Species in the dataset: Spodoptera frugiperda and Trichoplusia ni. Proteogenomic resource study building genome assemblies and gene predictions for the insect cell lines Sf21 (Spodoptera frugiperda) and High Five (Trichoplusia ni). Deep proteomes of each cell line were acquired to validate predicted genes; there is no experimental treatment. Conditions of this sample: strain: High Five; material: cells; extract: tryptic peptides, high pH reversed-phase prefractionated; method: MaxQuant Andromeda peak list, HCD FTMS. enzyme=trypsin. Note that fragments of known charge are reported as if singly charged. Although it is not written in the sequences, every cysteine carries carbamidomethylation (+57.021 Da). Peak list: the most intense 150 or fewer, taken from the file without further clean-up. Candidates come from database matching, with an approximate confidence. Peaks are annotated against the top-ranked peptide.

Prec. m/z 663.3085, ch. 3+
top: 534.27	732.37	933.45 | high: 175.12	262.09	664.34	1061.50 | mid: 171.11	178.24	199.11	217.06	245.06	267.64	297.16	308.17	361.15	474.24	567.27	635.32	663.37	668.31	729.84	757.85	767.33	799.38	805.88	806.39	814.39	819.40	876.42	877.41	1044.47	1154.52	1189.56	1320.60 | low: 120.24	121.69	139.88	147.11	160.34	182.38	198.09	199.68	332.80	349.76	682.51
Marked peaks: {"732.37": "y6", "534.27": "y4", "933.45": "y9", "1061.50": "y10", "262.09": "b2", "175.12": "y1", "1189.56": "y11", "876.42": "y8", "361.15": "b3", "814.39": "y15++", "308.17": "LGH internal", "819.40": "y7", "1320.60": "y12", "757.85": "y14++", "171.11": "LG internal", "635.32": "y5", "1044.47": "y10-NH3", "474.24": "b4", "267.64": "y4++", "297.16": "b3-CH4SO", "199.11": "PT internal", "805.88": "y15-NH3++", "245.06": "b2-NH3", "198.09": "b2-CH4SO"}
Peptide call: M[+15.9949]NVLGHMQQGGSPTPFDR
Confidence: near certain
PTMs: oxidation on M1
Neutral mass: 1986.904 Da